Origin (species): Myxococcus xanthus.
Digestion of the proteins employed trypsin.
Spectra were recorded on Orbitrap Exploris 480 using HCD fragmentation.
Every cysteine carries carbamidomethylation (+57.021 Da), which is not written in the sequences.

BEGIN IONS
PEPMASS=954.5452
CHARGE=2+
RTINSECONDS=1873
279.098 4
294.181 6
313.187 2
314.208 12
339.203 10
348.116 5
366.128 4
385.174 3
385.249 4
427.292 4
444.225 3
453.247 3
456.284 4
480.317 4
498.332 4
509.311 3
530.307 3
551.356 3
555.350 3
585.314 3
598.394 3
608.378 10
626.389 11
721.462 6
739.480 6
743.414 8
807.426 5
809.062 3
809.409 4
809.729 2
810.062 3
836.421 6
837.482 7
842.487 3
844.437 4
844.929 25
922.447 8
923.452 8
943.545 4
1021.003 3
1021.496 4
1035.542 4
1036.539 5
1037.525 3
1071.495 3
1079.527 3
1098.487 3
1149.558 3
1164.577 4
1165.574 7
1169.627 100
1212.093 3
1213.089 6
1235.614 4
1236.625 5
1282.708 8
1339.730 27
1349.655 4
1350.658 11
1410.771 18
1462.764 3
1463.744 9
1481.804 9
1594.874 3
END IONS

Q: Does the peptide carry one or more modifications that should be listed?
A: No, none.

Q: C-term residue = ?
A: R (arginine).

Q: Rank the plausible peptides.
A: TLVLAAGLPETVGGVQLNR [99%]

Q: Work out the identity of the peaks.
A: y11 1169.627, y13 1339.730, y14 1410.771, b3 314.208, b7 626.389, internal AGLP 339.203, b7-H2O 608.378, y15 1481.804, y7 743.414, y12 1282.708, b8-H2O 721.462, b8 739.480, b5 498.332, b5-H2O 480.317, y9 943.545, b4 427.292, b6-H2O 551.356, a7 598.394, y11^2+ 585.314, y8 842.487, y16 1594.874, y4 530.307, internal LAAG 313.187
Apparently also in the isolation window: AFPQINAEIDGEDVIFK, charge 2, m/z 953.48; its peaks: y2 294.181, b4 444.225, y7 807.426, y8 922.447, y9 1035.542, y10 1164.577, y11 1235.614, y12 1349.655